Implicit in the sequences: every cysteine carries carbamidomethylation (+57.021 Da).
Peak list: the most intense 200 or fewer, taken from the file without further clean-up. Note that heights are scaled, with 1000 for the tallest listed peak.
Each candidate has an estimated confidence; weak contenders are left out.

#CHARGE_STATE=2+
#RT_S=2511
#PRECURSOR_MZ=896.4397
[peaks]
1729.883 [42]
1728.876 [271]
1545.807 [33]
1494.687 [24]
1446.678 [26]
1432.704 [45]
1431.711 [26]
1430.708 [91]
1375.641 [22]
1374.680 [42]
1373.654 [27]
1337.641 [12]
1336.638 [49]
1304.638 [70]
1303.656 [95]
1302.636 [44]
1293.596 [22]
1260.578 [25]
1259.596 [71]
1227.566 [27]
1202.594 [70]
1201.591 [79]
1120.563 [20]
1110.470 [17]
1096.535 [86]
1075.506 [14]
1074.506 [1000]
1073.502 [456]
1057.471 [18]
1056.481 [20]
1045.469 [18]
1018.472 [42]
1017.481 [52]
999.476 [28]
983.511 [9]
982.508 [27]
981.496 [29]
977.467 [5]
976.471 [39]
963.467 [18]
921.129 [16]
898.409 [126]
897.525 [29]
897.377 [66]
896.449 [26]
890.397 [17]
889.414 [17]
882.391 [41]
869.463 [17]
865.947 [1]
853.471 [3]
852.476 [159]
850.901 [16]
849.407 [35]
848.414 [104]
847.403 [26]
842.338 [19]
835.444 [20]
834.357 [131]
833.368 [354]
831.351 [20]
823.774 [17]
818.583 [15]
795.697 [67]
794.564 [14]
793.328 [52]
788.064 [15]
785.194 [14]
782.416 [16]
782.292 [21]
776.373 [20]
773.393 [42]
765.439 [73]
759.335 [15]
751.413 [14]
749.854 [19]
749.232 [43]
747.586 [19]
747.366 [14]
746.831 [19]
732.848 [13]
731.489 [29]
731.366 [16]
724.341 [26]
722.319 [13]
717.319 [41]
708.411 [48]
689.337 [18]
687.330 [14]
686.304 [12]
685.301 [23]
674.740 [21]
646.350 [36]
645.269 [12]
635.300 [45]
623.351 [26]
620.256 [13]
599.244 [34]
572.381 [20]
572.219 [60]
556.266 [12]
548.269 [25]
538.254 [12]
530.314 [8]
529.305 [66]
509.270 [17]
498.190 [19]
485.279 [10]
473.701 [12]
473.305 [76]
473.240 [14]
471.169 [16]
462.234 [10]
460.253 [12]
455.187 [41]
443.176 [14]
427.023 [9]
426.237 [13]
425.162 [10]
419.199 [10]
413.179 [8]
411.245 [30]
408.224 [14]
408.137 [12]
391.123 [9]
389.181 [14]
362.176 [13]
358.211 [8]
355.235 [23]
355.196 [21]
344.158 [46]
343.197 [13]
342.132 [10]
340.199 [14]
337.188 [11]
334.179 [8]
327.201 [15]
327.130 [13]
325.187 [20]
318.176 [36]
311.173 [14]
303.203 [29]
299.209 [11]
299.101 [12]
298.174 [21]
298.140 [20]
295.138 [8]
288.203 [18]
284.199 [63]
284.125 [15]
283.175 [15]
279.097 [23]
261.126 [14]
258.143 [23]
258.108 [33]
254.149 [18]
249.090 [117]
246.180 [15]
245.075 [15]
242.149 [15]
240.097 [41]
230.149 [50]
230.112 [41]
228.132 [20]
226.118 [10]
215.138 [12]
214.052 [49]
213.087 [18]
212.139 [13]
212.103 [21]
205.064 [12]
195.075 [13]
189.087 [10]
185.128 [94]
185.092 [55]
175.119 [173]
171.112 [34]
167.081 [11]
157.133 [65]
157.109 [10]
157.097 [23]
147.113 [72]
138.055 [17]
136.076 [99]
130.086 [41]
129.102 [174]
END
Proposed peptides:
1. TM[Oxidation]LGATKPEASCPGSIR (99%)
PTMs: oxidation on M2; Share of listed intensity explained: 20%; Protein: Nucleoside diphosphate kinase (Smp_092750, A0A3Q0KJ78); Observed mass: 1790.865 Da; Order not shown by the fragments: T1-M2, P8-E9, P13-S15
Fragment assignments:
157.109  y1-18
175.119  y1
185.092  b2-64
249.090  b2
288.203  y2
298.174  b3-64
334.179  a3
344.158  b3-18
355.196  b4-64
358.211  y3-17
362.176  b3
419.199  b4
473.240  b9^2
529.305  y5
530.314  y5 isotope
687.330  y13^2
689.337  y6
759.335  y7-17
776.373  y7
847.403  y8
999.476  b10-17
1056.481  y10-17
1073.502  y10
1201.591  y11
1202.594  y11 isotope
1302.636  y12
1373.654  y13
1430.708  y14
1431.711  y14 isotope
1432.704  y14 2nd isotope

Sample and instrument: The sample was taken from Schistosoma mansoni. Sample conditions: material: male posterior third (back end); time: adult, 45 days after mouse infection; sex: male. Proteins were subjected to digestion with trypsin.